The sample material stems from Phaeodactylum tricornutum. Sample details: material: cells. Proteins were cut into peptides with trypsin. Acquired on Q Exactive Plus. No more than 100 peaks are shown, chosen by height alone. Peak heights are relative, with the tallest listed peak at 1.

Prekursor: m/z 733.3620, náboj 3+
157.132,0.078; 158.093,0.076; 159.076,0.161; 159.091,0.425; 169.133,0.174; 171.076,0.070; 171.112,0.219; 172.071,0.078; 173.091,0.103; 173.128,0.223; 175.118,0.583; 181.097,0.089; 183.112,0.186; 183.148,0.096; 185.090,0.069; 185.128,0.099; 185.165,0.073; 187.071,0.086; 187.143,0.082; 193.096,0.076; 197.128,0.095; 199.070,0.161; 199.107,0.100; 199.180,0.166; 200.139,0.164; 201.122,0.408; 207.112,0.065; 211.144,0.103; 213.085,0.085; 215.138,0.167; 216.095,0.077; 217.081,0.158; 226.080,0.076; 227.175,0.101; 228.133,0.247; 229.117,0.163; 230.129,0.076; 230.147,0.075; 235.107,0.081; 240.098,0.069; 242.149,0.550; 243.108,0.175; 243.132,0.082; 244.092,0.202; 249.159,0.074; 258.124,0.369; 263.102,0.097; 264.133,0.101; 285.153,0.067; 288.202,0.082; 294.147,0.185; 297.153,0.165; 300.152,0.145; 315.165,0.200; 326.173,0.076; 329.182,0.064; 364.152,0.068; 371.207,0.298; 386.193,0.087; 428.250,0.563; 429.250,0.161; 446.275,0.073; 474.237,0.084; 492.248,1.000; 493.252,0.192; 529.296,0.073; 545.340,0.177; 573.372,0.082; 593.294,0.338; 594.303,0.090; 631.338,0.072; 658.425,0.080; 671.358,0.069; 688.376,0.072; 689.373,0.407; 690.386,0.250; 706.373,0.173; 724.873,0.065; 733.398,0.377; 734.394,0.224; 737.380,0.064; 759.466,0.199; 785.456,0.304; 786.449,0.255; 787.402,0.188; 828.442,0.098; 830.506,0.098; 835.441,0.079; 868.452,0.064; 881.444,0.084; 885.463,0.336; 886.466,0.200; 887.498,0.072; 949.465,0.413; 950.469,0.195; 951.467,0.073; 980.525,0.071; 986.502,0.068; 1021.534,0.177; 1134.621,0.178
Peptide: WALLSTDFSEVGGELTPTM(ox)K [90%]
Modified residues: oxidation on M19
Calculated monoisotopic mass: 2197.0613 Da
Precursor error: +1.3 ppm
Bond coverage: 8 of 19
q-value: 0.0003
Organism: Phaeodactylum tricornutum
Observed mass: 2197.064 Da
Peaks accounted for: 492.248 [y(4)], 428.250 [y(4)-CH4SO], 159.091 [immonium W], 949.465 [y(9)], 258.124 [b(2)], 593.294 [y(5)], 885.463 [y(9)-CH4SO], 371.207 [b(3)], 244.092 [internal GGE], 886.466 [y(9)-CH4SO isotope], 950.469 [y(9) isotope], 493.252 [y(4) isotope], 787.402 [b(7)], 294.147 [y(2)], 706.373 [y(6)], 297.153 [y(5)++], 429.250 [y(4)-CH4SO isotope], 300.152 [internal GEL], 828.442 [y(8)-CH4SO], 474.237 [y(4)-H2O], 230.129 [a(2)], 226.080 [internal GGE-H2O], 951.467 [y(9) 2nd isotope], 529.296 [y(5)-CH4SO], 688.376 [y(6)-H2O], 364.152 [internal TDF]